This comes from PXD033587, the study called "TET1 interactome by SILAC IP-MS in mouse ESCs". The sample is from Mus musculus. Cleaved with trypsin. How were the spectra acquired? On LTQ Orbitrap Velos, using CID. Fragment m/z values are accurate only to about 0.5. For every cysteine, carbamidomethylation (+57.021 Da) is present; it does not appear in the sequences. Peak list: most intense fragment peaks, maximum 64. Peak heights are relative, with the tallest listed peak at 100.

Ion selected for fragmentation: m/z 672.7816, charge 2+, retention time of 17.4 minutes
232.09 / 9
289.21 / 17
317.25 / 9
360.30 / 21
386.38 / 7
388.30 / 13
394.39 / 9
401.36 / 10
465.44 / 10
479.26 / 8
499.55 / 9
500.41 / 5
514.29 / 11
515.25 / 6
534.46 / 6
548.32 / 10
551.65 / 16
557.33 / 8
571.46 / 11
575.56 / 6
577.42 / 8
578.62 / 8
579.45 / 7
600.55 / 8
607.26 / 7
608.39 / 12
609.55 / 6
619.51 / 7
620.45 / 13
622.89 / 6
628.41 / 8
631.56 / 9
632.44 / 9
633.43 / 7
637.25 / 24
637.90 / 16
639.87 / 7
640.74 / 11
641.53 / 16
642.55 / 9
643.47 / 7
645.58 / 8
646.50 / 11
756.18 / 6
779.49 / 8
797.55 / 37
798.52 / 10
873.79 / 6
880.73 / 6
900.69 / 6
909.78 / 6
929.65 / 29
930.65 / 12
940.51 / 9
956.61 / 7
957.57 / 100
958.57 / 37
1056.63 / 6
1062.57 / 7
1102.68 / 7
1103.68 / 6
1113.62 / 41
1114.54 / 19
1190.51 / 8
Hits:
#1 ACGVCEPCQQK[Label:13C(6)15N(2)] (prob. 0.98)
Chemical formula: C45[13C]6H85N15[15N]2O19S3
Calculated monoisotopic mass: 1343.5512 Da
Precursor error: -1.9 ppm
Intensity explained: 50%
Bonds covered: 7 of 10
Organism: Mus musculus
Neutral mass: 1343.549 Da
Order not fixed by the main ion series: A1-C2, E6-P7, C8-Q9
Peak annotations: 571.46 y4, 797.55 y6, 957.57 y7, 479.26 y7^2+, 1056.63 y8, 1113.62 y9, 557.33 y9^2+, 232.09 b2, 289.21 b3, 388.30 b4, 548.32 b5, 1062.57 b9, 1190.51 b10, 394.39 y3-NH3, 779.49 y6-H2O, 940.51 y7-NH3, 628.41 y10-H2O^2+, 360.30 a4, 798.52 y6 iso1, 958.57 y7 iso1, 1114.54 y9 iso1